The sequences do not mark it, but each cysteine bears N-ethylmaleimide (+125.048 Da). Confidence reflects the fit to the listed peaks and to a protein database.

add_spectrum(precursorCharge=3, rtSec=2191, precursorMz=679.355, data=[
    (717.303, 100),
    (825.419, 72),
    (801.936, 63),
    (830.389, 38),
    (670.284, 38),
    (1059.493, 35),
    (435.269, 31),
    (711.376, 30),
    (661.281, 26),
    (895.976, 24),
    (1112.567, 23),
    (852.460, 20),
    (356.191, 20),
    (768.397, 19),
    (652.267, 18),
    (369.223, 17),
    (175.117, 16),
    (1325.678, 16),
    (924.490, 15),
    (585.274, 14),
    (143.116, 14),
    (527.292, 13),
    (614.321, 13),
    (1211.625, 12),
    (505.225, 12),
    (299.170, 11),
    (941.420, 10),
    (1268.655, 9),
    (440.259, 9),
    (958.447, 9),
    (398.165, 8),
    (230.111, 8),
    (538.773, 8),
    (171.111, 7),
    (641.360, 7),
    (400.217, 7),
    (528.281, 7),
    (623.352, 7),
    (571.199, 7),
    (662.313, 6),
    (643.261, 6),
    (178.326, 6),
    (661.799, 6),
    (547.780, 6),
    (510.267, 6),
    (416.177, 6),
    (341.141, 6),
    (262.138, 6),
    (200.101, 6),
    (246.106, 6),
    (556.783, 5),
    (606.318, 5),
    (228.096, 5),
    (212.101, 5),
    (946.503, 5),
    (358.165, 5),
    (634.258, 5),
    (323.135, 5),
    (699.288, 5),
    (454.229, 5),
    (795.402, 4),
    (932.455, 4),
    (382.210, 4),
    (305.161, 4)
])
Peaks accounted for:
  175.117 y1
  369.223 y3
  440.259 y4
  527.292 y5
  614.321 y6
  711.376 y7
  356.191 y7++
  768.397 y8
  825.419 y9
  924.490 y10
  801.936 y16++
  852.460 y17++
  895.976 y18++
  946.503 y19++
  246.106 b3
  1112.567 b11
  556.783 b11++
  1211.625 b12
  606.318 b12++
  1268.655 b13
  1325.678 b14
  510.267 y5-NH3
  454.229 y10-NH3++
  228.096 b3-H2O
  416.177 b5-H2O
  547.780 b11-H2O++
  212.101 GGP internal
Peptide call: SGTSTPRPLSQVGGPSSAPPR
Reliability: 99%
Calculated monoisotopic mass: 2035.0447 Da; Backbone bonds with an ion: 13 of 20

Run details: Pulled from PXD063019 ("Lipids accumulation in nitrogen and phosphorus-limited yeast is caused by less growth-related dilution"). Species listed for the study: Yarrowia lipolytica and Rhodotorula toruloides. Experimental condition: strain: IFO0880; material: cells; method: label-free data-dependent acquisition, Orbitrap Fusion Lumos. Digestion was done with trypsin. How were the ions fragmented? By HCD.